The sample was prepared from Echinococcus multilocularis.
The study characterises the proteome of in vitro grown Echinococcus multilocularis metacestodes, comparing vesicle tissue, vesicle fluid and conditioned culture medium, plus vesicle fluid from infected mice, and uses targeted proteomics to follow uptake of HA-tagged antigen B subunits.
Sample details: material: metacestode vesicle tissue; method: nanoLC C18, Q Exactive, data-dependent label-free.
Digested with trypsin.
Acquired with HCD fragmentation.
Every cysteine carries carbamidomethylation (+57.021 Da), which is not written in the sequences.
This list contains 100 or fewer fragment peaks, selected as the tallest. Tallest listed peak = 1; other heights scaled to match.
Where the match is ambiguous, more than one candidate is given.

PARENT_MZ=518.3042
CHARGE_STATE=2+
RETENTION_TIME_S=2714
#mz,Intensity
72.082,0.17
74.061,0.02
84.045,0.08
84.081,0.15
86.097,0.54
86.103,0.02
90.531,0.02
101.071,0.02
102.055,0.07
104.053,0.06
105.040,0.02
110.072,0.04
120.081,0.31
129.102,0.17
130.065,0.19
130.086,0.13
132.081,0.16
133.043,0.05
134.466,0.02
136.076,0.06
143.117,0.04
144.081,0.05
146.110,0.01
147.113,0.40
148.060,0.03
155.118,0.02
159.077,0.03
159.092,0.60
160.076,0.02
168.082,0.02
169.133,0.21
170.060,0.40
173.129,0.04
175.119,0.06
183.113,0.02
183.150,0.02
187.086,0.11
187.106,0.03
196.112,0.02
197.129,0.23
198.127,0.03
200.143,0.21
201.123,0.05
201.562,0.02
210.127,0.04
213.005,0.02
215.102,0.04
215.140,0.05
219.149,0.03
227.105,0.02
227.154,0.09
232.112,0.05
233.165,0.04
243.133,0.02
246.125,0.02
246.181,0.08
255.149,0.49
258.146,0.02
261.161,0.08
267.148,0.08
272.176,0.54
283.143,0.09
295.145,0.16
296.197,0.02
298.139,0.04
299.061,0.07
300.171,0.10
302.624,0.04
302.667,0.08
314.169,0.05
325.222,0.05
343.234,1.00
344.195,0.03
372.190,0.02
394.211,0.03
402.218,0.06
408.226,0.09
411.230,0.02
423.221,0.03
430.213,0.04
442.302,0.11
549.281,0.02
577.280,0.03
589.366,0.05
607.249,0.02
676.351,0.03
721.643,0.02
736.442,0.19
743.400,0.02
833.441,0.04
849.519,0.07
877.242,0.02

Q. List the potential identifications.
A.
1. WLFFVPVK, 0.99

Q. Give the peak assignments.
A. {"y1": 147.11, "y2": 246.18, "y3": 343.23, "y4": 442.30, "y5": 589.37, "y6": 736.44, "y7": 849.52, "b2": 300.17, "y1-H2O": 129.10, "y1-NH3": 130.09, "y3-H2O": 325.22, "a2": 272.18, "int VP-CO": 169.13, "int VP": 197.13, "int LF-CO": 233.17, "int LF": 261.16, "int FF-CO": 267.15, "int FF": 295.15, "int VPV": 296.20, "int FVP": 344.20, "int FFV": 394.21, "int LFF": 408.23, "Imm-V": 72.08, "Imm-K-NH3": 84.08, "Imm-L/I": 86.10, "Imm-F": 120.08, "Imm-W": 159.09}